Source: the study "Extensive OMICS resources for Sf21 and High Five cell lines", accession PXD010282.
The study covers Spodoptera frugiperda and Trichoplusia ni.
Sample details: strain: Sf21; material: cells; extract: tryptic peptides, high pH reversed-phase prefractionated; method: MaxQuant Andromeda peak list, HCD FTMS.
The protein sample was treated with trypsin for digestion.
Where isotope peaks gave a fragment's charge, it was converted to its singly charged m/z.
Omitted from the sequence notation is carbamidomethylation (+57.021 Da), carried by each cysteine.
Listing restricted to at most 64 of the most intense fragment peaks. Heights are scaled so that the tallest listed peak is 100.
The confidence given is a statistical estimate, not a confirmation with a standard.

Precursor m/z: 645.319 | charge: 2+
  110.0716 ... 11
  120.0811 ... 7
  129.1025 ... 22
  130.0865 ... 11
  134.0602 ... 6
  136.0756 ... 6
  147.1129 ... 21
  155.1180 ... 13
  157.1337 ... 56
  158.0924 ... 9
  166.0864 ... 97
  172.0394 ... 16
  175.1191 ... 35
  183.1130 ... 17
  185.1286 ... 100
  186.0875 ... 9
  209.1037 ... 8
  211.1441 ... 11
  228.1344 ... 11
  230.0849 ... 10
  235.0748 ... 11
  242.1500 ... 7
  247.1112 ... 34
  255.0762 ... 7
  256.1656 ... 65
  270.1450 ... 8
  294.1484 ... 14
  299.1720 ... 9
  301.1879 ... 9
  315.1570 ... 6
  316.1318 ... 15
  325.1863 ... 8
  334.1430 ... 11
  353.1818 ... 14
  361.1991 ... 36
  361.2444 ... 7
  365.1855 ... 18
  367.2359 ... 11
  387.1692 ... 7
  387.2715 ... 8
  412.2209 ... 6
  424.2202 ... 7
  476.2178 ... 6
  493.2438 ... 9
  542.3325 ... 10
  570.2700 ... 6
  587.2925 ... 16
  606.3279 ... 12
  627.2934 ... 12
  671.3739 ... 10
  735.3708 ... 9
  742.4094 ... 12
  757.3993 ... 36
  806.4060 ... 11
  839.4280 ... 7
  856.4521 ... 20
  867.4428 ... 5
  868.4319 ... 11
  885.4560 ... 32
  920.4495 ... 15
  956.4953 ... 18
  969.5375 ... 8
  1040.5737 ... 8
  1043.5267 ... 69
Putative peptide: VM[Oxidation]SAQLGPEWR, high, 99%
PTMs: oxidation on M2 | Calculated mass: 1288.6234 Da | Bonds covered: 7 of 10 | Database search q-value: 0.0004 | Order not fixed by the main ion series: V1-M2, L6-G7, P8-E9
Peak labels: {"y1": 175.1191, "y2": 361.1991, "y4": 587.2925, "y6": 757.3993, "y7": 885.4560, "y8": 956.4953, "y9": 1043.5267, "b2": 247.1112, "b3": 334.1430, "y1-NH3": 158.0924, "y4-NH3": 570.2700, "y5-NH3": 627.2934, "y7-H2O": 867.4428, "y7-NH3": 868.4319, "b2-CH4SO": 183.1130, "b3-CH4SO": 270.1450, "b3-H2O": 316.1318, "b4-H2O": 387.1692, "internal-QLG": 299.1720}